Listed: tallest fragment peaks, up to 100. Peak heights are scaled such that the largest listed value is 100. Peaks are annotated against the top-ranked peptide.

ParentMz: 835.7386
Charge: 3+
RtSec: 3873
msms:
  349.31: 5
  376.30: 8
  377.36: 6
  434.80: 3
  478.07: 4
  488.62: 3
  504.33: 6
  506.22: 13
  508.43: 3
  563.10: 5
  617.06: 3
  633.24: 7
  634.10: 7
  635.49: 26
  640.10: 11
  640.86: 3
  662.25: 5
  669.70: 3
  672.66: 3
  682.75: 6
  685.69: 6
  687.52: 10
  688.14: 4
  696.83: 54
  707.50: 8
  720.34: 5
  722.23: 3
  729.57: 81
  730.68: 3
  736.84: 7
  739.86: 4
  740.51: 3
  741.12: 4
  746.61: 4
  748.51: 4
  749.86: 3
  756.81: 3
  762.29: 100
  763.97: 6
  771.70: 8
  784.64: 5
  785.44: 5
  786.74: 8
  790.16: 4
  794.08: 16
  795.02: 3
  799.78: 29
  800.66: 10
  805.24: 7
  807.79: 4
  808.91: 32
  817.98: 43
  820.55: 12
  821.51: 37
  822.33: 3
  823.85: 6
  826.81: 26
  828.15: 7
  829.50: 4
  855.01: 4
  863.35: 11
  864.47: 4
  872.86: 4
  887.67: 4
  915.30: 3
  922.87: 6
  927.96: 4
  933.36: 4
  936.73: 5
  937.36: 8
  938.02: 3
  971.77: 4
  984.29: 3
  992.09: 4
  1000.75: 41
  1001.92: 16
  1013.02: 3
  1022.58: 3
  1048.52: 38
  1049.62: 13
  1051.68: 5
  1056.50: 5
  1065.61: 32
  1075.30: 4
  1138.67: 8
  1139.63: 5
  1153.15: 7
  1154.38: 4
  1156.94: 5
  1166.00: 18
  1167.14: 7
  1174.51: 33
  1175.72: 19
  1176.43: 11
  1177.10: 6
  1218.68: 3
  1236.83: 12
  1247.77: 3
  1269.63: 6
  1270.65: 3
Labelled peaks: no assignments
Top hit: unknown
Measured neutral mass: 2504.194 Da

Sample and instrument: The study covers Homo sapiens and Mus musculus. Experimental condition: material: sorted blood reticulocytes; method: TMT multiplexed, SPS-MS3 with FAIMS; fraction: BPRP fraction 01. The protein sample was treated with trypsin for digestion. Fragmentation = CID. Fragments were measured at unit resolution, so match them within 0.5 m/z.